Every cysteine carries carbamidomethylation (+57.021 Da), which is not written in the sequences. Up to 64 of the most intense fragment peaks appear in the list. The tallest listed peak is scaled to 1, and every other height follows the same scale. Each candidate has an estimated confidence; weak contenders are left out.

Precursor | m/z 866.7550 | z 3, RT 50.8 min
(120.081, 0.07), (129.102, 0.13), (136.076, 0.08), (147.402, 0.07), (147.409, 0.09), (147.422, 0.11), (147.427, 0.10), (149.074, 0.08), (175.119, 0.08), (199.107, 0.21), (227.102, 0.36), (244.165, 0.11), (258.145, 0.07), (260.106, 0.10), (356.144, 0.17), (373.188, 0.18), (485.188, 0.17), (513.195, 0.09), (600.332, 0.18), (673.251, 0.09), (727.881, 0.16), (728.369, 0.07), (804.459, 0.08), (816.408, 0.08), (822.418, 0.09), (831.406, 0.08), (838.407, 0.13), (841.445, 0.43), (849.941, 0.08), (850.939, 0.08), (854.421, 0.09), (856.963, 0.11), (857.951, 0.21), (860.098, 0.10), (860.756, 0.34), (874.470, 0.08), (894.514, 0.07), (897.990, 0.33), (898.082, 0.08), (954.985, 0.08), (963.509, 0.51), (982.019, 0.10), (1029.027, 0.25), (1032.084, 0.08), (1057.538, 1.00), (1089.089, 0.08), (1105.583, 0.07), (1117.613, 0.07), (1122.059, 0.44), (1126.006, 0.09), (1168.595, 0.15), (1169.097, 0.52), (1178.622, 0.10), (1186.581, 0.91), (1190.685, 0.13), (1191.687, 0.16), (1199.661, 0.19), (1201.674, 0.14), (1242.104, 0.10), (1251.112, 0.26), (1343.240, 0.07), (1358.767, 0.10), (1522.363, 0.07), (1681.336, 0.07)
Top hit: PEEEGMMINISIGYRYPICLGR - probable, 90%
Mods: only the fixed ones | Precursor error: -0.3 ppm | Share of listed intensity explained: 54% | Backbone bonds with an ion: 10 of 21 | Precursor neutral mass: 2597.243 Da | Residues the ladder does not order: N9-I10, S11-G21
Fragment ions: 136.076 imm. Y, 175.119 y1, 199.107 a2, 227.102 b2, 258.145 int SIG, 356.144 b3, 485.188 b4, 673.251 b6, 727.881 y12²⁺, 841.445 y14²⁺, 860.756 prec-H2O³⁺, 897.990 y15²⁺, 963.509 y16²⁺, 1029.027 y17²⁺, 1057.538 y18²⁺, 1122.059 y19²⁺, 1186.581 y20²⁺, 1242.104 y21-H2O²⁺, 1251.112 y21²⁺

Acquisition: Sample details: run type: standard. Fragmentation technique: HCD. The peptides are synthetic standards.